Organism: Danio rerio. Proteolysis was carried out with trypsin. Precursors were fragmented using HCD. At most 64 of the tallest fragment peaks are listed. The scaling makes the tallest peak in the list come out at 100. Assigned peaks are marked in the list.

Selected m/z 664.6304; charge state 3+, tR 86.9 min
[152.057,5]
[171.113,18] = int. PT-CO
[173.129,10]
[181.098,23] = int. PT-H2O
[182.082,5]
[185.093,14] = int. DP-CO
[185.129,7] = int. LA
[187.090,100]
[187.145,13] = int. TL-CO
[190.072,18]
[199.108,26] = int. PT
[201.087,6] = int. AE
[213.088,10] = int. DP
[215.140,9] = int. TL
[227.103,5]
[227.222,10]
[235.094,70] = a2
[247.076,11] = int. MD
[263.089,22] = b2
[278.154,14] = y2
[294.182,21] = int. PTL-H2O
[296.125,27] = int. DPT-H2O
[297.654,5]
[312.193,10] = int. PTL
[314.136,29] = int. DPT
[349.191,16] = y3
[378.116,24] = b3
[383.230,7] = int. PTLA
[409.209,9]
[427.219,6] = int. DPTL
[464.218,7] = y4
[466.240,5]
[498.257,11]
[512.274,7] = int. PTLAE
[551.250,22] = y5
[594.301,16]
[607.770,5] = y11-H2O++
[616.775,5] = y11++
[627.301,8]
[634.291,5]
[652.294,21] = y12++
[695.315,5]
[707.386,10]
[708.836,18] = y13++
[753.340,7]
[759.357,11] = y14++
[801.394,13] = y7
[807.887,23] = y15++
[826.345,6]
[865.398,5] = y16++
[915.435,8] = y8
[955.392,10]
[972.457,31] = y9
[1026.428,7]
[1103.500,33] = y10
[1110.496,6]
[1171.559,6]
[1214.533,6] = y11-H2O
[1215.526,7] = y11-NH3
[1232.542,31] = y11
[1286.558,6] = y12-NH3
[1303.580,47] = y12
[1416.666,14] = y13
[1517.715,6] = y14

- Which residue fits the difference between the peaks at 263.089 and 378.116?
  It works out to 115.027, which fits aspartate (D) (residue mass 115.027).

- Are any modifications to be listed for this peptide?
  No modifications to list.

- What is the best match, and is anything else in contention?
  #1 MMDPTLAEMGNHLSDAMK	0.99

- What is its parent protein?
  Pyridoxal-dependent decarboxylase domain-containing protein 1 (pdxdc1, A0AB32TDJ9), residues 8 to 25.

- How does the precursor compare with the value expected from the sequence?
  m/z (calc) = 664.6280; error = +3.7 ppm.

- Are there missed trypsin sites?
  No.

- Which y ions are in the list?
  y2, y3, y4, y5, y7, y8, y9, y10, y11, y12, y13, y14, y15 and y16.